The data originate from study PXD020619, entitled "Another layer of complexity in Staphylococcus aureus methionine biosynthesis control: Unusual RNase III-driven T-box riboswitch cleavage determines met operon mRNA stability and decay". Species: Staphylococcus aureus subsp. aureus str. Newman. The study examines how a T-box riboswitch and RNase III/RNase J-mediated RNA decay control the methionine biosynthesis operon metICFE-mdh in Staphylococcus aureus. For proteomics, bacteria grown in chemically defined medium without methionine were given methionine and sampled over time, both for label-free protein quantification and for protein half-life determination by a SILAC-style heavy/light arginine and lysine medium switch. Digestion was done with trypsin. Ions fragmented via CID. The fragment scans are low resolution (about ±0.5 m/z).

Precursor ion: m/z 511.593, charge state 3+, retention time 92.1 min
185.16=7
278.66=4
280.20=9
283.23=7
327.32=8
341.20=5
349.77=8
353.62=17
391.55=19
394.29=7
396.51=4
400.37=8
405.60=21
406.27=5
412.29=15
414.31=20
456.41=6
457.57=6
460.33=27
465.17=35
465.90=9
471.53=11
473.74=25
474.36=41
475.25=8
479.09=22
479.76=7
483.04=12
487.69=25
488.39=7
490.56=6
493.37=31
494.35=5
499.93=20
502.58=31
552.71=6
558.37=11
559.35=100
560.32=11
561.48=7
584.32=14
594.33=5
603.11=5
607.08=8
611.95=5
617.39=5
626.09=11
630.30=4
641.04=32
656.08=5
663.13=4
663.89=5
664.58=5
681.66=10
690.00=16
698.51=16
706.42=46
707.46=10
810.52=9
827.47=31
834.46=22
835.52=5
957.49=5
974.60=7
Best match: YGHILNEFFEQK(+8) [0.99]
Modified residues: a heavy SILAC label on K12
Molecular formula: C66[13C]6H101N15[15N]2O20
Explained intensity: 39%
Neutral mass: 1531.757 Da
Residues whose order the peaks leave open: Y1-L5
What each peak is: 280.20: y4++; 283.23: y2; 349.77: b6++; 394.29: y3-H2O; 412.29: y3; 414.31: b7++; 487.69: b8++; 559.35: y4; 560.32: y4 iso1; 584.32: b5; 626.09: b10++; 690.00: b11++; 698.51: b6; 706.42: y5; 707.46: y5 iso1; 827.47: b7; 957.49: b8-NH3; 974.60: b8